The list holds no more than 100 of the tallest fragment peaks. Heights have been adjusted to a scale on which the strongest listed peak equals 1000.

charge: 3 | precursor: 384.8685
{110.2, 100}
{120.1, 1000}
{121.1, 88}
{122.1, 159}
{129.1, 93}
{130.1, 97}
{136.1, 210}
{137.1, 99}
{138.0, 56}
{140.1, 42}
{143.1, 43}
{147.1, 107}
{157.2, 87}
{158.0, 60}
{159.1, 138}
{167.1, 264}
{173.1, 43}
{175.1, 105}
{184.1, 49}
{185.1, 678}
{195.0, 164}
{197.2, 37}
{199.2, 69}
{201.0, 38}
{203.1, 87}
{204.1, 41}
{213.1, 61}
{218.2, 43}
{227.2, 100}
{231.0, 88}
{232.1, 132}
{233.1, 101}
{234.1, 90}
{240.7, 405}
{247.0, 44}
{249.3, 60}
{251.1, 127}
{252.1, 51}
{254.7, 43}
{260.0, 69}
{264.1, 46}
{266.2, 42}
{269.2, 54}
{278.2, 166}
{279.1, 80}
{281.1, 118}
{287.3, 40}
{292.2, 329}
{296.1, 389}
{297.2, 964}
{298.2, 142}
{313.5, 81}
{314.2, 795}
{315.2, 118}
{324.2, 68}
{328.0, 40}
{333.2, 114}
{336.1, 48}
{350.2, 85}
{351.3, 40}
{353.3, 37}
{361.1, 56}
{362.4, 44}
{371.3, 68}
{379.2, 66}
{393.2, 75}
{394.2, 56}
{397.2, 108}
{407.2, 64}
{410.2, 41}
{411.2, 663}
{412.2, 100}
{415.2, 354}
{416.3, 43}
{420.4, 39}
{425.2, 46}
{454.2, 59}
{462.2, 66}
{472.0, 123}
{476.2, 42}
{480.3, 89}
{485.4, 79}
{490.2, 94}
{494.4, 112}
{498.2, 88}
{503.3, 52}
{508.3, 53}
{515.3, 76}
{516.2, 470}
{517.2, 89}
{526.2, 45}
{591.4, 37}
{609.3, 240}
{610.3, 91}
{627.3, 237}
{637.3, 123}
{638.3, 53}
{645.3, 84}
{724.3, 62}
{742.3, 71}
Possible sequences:
#1 FR(+10)PPETTER(+10), 99%
Mass error: -0.1 ppm; Matched intensity: 48%; Cleavages seen: 6 of 8; Protein match: Importin-9 (IPO9, Q96P70); Taxon: Homo sapiens; Neutral mass: 1151.584 Da; Stretches of unproven order: R2-P3, T7-E8
Explained peaks: 120.1 is imm(F); 167.1 is y1-H2O; 185.1 is y1; 296.1 is b2-H2O or y2-H2O; 297.2 is b2-NH3 or y2-NH3; 314.2 is y2 or b2; 393.2 is b3-H2O; 397.2 is y3-H2O; 411.2 is b3; 412.2 is b3 13C; 415.2 is y3; 416.3 is y3 13C; 503.3 is y8²⁺; 508.3 is b4; 516.2 is y4; 517.2 is y4 13C; 637.3 is b5; 638.3 is b5 13C; 645.3 is y5; 742.3 is y6

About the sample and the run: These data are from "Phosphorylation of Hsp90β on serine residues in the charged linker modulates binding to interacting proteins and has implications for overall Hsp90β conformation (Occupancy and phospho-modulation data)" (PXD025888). The sample derives from Homo sapiens. Spectra from Orbitrap Fusion. Fragment m/z values are accurate only to about 0.5.